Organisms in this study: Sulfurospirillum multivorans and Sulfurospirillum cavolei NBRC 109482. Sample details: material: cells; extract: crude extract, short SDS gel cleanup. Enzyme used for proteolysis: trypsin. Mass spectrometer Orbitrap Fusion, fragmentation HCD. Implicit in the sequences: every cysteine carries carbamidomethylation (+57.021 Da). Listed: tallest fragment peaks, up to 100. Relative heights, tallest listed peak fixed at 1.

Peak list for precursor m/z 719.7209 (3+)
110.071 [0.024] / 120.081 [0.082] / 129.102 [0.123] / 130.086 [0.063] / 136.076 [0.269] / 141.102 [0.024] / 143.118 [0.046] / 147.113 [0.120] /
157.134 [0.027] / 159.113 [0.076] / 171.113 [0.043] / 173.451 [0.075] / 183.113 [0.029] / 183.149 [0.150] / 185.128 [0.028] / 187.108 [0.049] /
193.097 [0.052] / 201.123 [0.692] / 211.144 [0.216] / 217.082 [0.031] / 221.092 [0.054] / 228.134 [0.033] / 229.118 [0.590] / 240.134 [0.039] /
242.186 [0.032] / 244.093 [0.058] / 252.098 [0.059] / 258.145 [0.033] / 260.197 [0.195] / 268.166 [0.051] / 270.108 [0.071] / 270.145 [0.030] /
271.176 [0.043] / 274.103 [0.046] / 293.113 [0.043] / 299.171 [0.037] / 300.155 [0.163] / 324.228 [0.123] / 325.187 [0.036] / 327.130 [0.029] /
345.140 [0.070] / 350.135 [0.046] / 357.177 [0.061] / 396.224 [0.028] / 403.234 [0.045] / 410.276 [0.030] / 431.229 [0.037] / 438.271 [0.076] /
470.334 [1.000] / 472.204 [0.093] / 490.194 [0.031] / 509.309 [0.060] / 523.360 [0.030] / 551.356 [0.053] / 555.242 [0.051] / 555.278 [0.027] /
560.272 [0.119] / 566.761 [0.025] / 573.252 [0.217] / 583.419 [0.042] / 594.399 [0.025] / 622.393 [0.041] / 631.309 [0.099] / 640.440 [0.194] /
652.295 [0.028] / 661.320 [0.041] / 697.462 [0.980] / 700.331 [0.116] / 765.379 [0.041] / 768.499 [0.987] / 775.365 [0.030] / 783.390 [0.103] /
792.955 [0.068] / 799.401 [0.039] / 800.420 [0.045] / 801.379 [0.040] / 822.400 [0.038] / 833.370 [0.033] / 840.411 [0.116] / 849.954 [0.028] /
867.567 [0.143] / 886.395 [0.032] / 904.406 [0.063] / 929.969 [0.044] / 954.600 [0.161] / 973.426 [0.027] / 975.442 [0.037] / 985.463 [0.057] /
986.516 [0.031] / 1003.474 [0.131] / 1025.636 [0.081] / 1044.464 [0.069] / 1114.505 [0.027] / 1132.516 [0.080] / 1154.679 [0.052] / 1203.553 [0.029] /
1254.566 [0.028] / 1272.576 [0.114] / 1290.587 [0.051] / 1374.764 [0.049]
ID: DLAGDTPIGYEASVAGGIPIIK, probability 99%
Modified residues: none
Intensity explained: 84%
Bonds covered: 18 of 21
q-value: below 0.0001
Organism: Sulfurospirillum multivorans
Ion assignments:
129.10 y(1)-H2O
130.09 y(1)-NH3
136.08 imm Y
143.12 internal IG-CO
147.11 y(1)
157.13 internal LA-CO
159.11 internal SV-CO
171.11 internal IG
183.15 internal PI-CO
185.13 internal LA
187.11 internal SV
193.10 internal GY-CO
201.12 a(2)
211.14 internal PI
217.08 internal DT
221.09 internal GY
228.13 internal VAG
229.12 b(2)
240.13 internal ASV-H2O
242.19 y(2)-H2O
244.09 internal AGD
258.15 internal ASV
260.20 y(2)
268.17 internal PIG
274.10 internal GDT
293.11 internal YE
299.17 internal AGGI
300.16 b(3)
324.23 internal IPI
325.19 internal GGIP
345.14 internal AGDT
350.14 internal GYE
357.18 b(4)
431.23 internal PIGY
470.33 y(4)
472.20 b(5)
555.24 b(6)-H2O
560.27 internal PIGYE
573.25 b(6)
583.42 y(5)
631.31 internal PIGYEA
640.44 y(6)
652.30 b(7)-H2O
697.46 y(7)
765.38 b(8)-H2O
768.50 y(8)
783.39 b(8)
792.96 y(16)++
822.40 b(9)-H2O
840.41 b(9)
867.57 y(9)
954.60 y(10)
985.46 b(10)-H2O
1003.47 b(10)
1025.64 y(11)
1114.51 b(11)-H2O
1132.52 b(11)
1154.68 y(12)
1203.55 b(12)
1272.58 b(13)-H2O
1290.59 b(13)
1374.76 y(14)